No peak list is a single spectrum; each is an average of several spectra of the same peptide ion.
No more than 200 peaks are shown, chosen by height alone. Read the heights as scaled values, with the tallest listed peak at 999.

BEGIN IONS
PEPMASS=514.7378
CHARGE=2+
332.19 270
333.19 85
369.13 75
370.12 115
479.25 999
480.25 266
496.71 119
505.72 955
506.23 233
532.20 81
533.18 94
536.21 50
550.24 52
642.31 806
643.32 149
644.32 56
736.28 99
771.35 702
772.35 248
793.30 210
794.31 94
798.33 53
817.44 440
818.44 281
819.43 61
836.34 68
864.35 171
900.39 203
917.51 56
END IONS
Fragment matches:
| m/z | ion |
|---|---|
| 332.19 | y4 |
| 333.19 | y4 isotope |
| 369.13 | b3-H2O |
| 370.12 | b3-NH3 |
| 479.25 | y5 |
| 480.25 | y5 isotope |
| 505.72 | precursor-H2O++ |
| 506.23 | precursor-H2O++ isotope |
| 532.20 | b4-H2O |
| 533.18 | b4-NH3 |
| 642.31 | y6 |
| 643.32 | y6 isotope |
| 644.32 | y6 2nd isotope |
| 736.28 | b6-H2O |
| 771.35 | y7 |
| 772.35 | y7 isotope |
| 793.30 | b7-H2O |
| 794.31 | b7-H2O isotope |
| 900.39 | y8 |
Sequences that fit:
* QEEYFGGAK	0.99
Explained intensity: 81%
Backbone bonds with an ion: 5 of 8
Order not fixed by the main ion series: G6-K9

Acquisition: The material is from Zea mays. MS/MS fragmentation: CID.